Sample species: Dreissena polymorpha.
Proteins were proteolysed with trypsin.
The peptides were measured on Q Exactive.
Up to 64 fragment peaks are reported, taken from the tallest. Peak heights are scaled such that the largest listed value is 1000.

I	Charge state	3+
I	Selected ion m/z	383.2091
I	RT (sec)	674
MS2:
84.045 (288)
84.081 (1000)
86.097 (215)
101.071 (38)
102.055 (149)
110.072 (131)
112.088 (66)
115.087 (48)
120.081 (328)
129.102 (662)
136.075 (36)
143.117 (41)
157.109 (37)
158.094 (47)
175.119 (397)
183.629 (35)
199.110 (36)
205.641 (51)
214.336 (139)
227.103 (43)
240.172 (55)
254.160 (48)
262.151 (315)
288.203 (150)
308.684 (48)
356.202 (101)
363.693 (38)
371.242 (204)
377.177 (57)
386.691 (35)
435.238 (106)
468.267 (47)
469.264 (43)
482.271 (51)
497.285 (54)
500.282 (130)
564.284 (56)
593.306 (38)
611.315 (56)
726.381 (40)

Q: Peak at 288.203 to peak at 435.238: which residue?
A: The spacing of 147.035 matches methionine (M) with oxidation, whose residue mass is 147.035.

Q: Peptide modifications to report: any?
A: Yep: oxidation on M7.

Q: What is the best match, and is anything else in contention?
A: KKTPEEM(ox)LR 0.99

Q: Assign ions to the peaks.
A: y1 175.119; y2 288.203; y3 435.238; y4 564.284; b2++ 129.102; y1-H2O 157.109; y1-NH3 158.094; y3-CH4SO 371.242; y4-CH4SO 500.282; y6-CH4SO 726.381; b2-NH3 240.172; imm. E-H2O 84.045; imm. K-NH3 84.081; imm. L/I 86.097; imm. E 102.055; imm. R-NH3 112.088

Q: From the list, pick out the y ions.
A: y1, y2, y3 and y4.